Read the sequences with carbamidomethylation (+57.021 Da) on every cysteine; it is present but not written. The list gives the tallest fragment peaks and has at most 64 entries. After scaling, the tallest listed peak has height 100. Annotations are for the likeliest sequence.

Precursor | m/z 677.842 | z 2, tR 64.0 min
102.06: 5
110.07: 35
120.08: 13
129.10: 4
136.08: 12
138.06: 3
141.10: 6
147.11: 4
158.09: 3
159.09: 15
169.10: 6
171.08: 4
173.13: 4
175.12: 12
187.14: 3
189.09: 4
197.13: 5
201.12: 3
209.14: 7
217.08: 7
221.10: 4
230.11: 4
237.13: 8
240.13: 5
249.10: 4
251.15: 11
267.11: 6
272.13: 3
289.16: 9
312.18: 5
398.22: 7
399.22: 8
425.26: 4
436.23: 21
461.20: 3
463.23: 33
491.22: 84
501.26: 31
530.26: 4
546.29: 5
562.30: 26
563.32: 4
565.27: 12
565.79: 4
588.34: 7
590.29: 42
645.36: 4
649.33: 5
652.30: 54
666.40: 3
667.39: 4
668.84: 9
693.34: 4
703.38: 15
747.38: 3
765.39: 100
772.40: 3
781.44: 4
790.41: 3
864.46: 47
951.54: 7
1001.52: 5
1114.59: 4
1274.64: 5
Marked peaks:
| m/z | ion |
|---|---|
| 175.12 | y1 |
| 289.16 | y3 |
| 436.23 | y4 |
| 565.27 | y5 |
| 652.30 | y6 |
| 765.39 | y7 |
| 864.46 | y8 |
| 1001.52 | y9 |
| 501.26 | y9(2+) |
| 565.79 | y10(2+) |
| 491.22 | b4 |
| 590.29 | b5 |
| 703.38 | b6 |
| 790.41 | b7 |
| 158.09 | y1-NH3 |
| 272.13 | y3-NH3 |
| 747.38 | y7-H2O |
| 772.40 | b7-H2O |
| 197.13 | a2 |
| 463.23 | a4 |
| 562.30 | a5 |
| 668.84 | prec-H2O(2+) |
| 173.13 | internal LS-CO |
| 189.09 | internal SE-CO |
| 201.12 | internal LS |
| 209.14 | internal HV-CO |
| 217.08 | internal SE |
| 237.13 | internal HV |
| 249.10 | internal EH-H2O |
| 267.11 | internal EH |
| 102.06 | E immonium |
| 110.07 | H immonium |
| 120.08 | F immonium |
Peptide matches:
  [-17.0265]-QLEHVLSEFGGR (firm, 99%)
PTMs: cyclisation to pyroglutamate on the N-terminus
Formula: C60H91N17O19
Monoisotopic mass: 1353.6677 Da
Matched intensity: 79%
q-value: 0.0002
From protein: Pyrroline-5-carboxylate reductase (PSYICH_LOCUS10584, A0A9P0GH33)
Organism: Psylliodes chrysocephalus
Neutral mass: 1353.669 Da
Order not fixed by the main ion series: Q1-L2

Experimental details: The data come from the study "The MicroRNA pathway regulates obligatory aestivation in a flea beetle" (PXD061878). Sample organism: Psylliodes chrysocephalus. The digesting enzyme was trypsin. MS2 spectra: HCD, acquired on Q Exactive.